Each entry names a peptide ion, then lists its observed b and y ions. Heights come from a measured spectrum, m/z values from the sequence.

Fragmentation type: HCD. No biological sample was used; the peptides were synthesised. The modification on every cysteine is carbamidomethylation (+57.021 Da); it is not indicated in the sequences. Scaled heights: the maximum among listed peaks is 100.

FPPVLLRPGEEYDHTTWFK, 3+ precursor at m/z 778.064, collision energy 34
mz:147.113 int:17 [y1]
mz:245.128 int:31 [b2]
mz:294.181 int:24 [y2]
mz:342.181 int:3 [b3]
mz:460.789 int:3 [b8²⁺]
mz:480.261 int:15 [y3]
mz:581.308 int:16 [y4]
mz:682.356 int:9 [y5]
mz:819.415 int:18 [y6]
mz:833.386 int:3 [y13²⁺]
mz:876.441 int:3 [b15²⁺]
mz:889.928 int:10 [y14²⁺]
mz:934.442 int:4 [y7]
mz:946.471 int:19 [y15²⁺]
mz:996.005 int:11 [y16²⁺]
mz:1044.531 int:100 [y17²⁺]
mz:1093.057 int:3 [y18²⁺]
mz:1093.539 int:7 [b18²⁺]
mz:1097.505 int:4 [y8]
mz:1509.664 int:7 [y12]

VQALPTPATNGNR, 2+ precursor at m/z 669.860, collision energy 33
mz:175.119 int:6 [y1]
mz:228.134 int:31 [b2]
mz:289.162 int:1 [y2]
mz:299.171 int:57 [b3]
mz:346.183 int:1 [y3]
mz:365.186 int:3 [y7²⁺]
mz:412.255 int:6 [b4]
mz:460.226 int:1 [y4]
mz:464.236 int:1 [y9²⁺]
mz:520.778 int:4 [y10²⁺]
mz:561.274 int:1 [y5]
mz:729.364 int:13 [y7]
mz:830.411 int:4 [y8]
mz:927.464 int:100 [y9]
mz:1040.548 int:6 [y10]
mz:1111.585 int:18 [y11]

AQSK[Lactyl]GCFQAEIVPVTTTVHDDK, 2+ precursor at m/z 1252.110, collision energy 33
mz:147.113 int:5 [y1]
mz:200.103 int:15 [b2]
mz:262.140 int:6 [y2]
mz:287.135 int:7 [b3]
mz:377.167 int:11 [y3]
mz:514.226 int:56 [y4]
mz:544.273 int:6 [b5]
mz:613.294 int:18 [y5]
mz:714.342 int:16 [y6]
mz:815.389 int:12 [y7]
mz:916.437 int:24 [y8]
mz:945.967 int:11 [b17²⁺]
mz:1112.558 int:100 [y10]
mz:1211.627 int:22 [y11]
mz:1324.711 int:9 [y12]
mz:1524.790 int:14 [y14]

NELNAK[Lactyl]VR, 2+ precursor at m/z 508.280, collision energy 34
mz:175.119 int:19 [y1]
mz:244.093 int:43 [b2]
mz:274.187 int:15 [y2]
mz:330.195 int:1 [y5²⁺]
mz:357.177 int:14 [b3]
mz:386.737 int:1 [y6²⁺]
mz:471.220 int:1 [b4]
mz:474.303 int:19 [y3]
mz:542.257 int:1 [b5]
mz:545.341 int:33 [y4]
mz:659.383 int:100 [y5]
mz:772.468 int:94 [y6]
mz:901.510 int:5 [y7]

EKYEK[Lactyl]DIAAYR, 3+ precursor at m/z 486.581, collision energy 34
mz:175.119 int:30 [y1]
mz:211.108 int:1 [b3²⁺]
mz:240.632 int:1 [y4²⁺]
mz:258.145 int:4 [b2]
mz:338.182 int:15 [y2]
mz:409.219 int:42 [y3]
mz:421.208 int:4 [b3]
mz:480.257 int:100 [y4]
mz:593.341 int:17 [y5]
mz:708.367 int:14 [y6]
mz:750.367 int:2 [b5]
mz:865.394 int:19 [b6]
mz:908.484 int:2 [y7]
mz:978.478 int:1 [b7]
mz:1200.589 int:1 [y9]

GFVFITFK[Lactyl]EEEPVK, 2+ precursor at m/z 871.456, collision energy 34
mz:147.113 int:21 [y1]
mz:205.097 int:62 [b2]
mz:246.181 int:5 [y2]
mz:304.166 int:91 [b3]
mz:343.234 int:63 [y3]
mz:451.234 int:17 [b4]
mz:472.277 int:17 [y4]
mz:564.318 int:2 [b5]
mz:601.319 int:13 [y5]
mz:730.362 int:28 [y6]
mz:930.478 int:40 [y7]
mz:1077.546 int:37 [y8]
mz:1178.594 int:100 [y9]
mz:1291.678 int:38 [y10]
mz:1438.746 int:28 [y11]

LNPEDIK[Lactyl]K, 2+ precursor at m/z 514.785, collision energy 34
mz:147.113 int:9 [y1]
mz:228.134 int:30 [b2]
mz:347.229 int:40 [y2]
mz:401.221 int:83 [y6²⁺]
mz:454.230 int:1 [b4]
mz:458.243 int:1 [y7²⁺]
mz:460.313 int:15 [y3]
mz:569.257 int:1 [b5]
mz:575.340 int:28 [y4]
mz:682.341 int:1 [b6]
mz:704.383 int:29 [y5]
mz:801.435 int:100 [y6]
mz:915.478 int:4 [y7]

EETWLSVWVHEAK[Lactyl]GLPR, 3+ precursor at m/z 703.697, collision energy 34
mz:175.119 int:24 [y1]
mz:259.092 int:50 [b2]
mz:272.172 int:25 [y2]
mz:360.140 int:8 [b3]
mz:442.277 int:17 [y4]
mz:490.270 int:48 [y8²⁺]
mz:539.804 int:14 [y9²⁺]
mz:632.844 int:23 [y10²⁺]
mz:642.393 int:10 [y5]
mz:682.378 int:9 [y11²⁺]
mz:713.430 int:36 [y6]
mz:725.894 int:20 [y12²⁺]
mz:782.436 int:28 [y13²⁺]
mz:842.473 int:51 [y7]
mz:979.532 int:100 [y8]
mz:1078.600 int:35 [y9]
mz:1264.680 int:26 [y10]

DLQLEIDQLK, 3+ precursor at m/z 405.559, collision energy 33
mz:147.113 int:100 [y1]
mz:229.118 int:15 [b2]
mz:260.197 int:33 [y2]
mz:357.177 int:66 [b3]
mz:470.261 int:12 [b4]
mz:616.366 int:73 [y5]
mz:712.388 int:8 [b6]

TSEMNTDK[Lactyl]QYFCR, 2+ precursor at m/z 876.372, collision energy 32
mz:175.119 int:100 [y1]
mz:189.087 int:34 [b2]
mz:318.130 int:86 [b3]
mz:449.170 int:8 [b4]
mz:563.213 int:6 [b5]
mz:664.261 int:2 [b6]
mz:709.301 int:14 [b11²⁺]
mz:773.340 int:2 [y5]
mz:779.288 int:3 [b7]
mz:979.404 int:1 [b8]
mz:1107.462 int:1 [b9]
mz:1270.526 int:1 [b10]
mz:1417.594 int:8 [b11]

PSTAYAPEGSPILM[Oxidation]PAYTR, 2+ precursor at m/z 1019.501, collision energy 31
mz:175.119 int:32 [y1]
mz:185.092 int:14 [b2]
mz:286.140 int:26 [b3]
mz:357.177 int:40 [b4]
mz:439.230 int:3 [y3]
mz:520.240 int:34 [b5]
mz:539.292 int:4 [y9²⁺]
mz:591.277 int:54 [b6]
mz:607.320 int:54 [y5]
mz:688.330 int:3 [b7]
mz:724.366 int:43 [y13²⁺]
mz:754.355 int:10 [y6]
mz:759.885 int:10 [y14²⁺]
mz:817.373 int:10 [b8]
mz:841.416 int:8 [y15²⁺]
mz:867.439 int:10 [y7]
mz:927.459 int:7 [y17²⁺]
mz:961.426 int:2 [b10]
mz:1077.576 int:35 [y9]
mz:1164.608 int:1 [y10]
mz:1171.563 int:1 [b12]
mz:1221.630 int:18 [y11]
mz:1350.672 int:3 [y12]
mz:1431.682 int:5 [b14]
mz:1447.725 int:100 [y13]
mz:1518.762 int:37 [y14]
mz:1681.825 int:11 [y15]